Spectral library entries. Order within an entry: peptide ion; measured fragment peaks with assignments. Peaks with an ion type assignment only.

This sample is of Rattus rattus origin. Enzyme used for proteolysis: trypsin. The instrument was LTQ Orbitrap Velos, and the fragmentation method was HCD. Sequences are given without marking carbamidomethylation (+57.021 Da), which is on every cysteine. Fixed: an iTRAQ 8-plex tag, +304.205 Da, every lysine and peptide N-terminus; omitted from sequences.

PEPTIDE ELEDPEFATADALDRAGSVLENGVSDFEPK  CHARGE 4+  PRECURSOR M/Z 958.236
  271.139[42] (int NGV)
  274.687[115] (y2++)
  434.251[75] (b1+)
  451.316[94] (y1+)
  479.177[45] (int SDFE)
  548.368[1000] (y2+)
  659.397[72] (y3-H2O+)
  676.381[57] (b3+)
  677.411[89] (y3+)
  791.406[336] (b4+)
  824.475[124] (y4+)
  939.506[71] (y5+)
  989.495[56] (b15++)
  989.986[76] (b15++ 13C)
  1008.521[45] (y6-H2O+)
  1017.505[137] (b6+)
  1024.996[58] (b16++)
  1025.500[101] (b16++ 13C)
  1026.016[76] (b16++ 13C2)
  1026.536[279] (y6+)
  1053.515[53] (b17++)
  1054.026[84] (y17-NH3++)
  1088.528[59] (b18-NH3++)
  1097.026[71] (b18++)
  1097.536[126] (b18++ 13C)
  1137.572[49] (b19-H2O++)
  1138.065[88] (b19-NH3++)
  1146.570[113] (b19++)
  1147.071[222] (b19++ 13C)
  1203.612[143] (y20-NH3++)
Confidence: 99%

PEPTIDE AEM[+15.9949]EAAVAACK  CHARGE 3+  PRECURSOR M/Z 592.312
  102.055[345] (immonium E)
  133.043[208] (immonium C(cam))
  305.208[339] (intact tag)
  306.178[216] (y2++)
  376.247[796] (b1+)
  451.314[644] (y1+)
  505.288[1000] (b2+)
  611.350[268] (y2+)
  652.322[433] (b3+)
  682.380[256] (y3+)
  717.366[303] (b4-CH4SO+)
  781.367[976] (b4+)
  788.409[460] (b5-CH4SO+)
  852.401[571] (b5+)
  859.441[411] (b6-CH4SO+)
  923.442[705] (b6+)
Confidence: 99%

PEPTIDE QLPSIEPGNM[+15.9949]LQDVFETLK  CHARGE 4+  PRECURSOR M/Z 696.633
  101.071[83] (immonium Q)
  102.055[164] (immonium E)
  269.125[186] (int PGN)
  305.207[135] (intact tag)
  416.161[128] (int PGNM[+15.9949])
  427.222[83] (int PSIE)
  433.268[949] (b1+)
  451.316[1000] (y1+)
  518.364[133] (a2+)
  546.353[811] (b2+)
  564.402[202] (y2+)
  657.304[104] (int PGNM[+15.9949]LQ)
  665.446[204] (y3+)
  712.422[218] (b4-H2O+)
  730.431[282] (b4+)
  794.495[110] (y4+)
  843.513[183] (b5+)
  941.545[111] (y5+)
  972.563[287] (b6+)
Confidence: 99%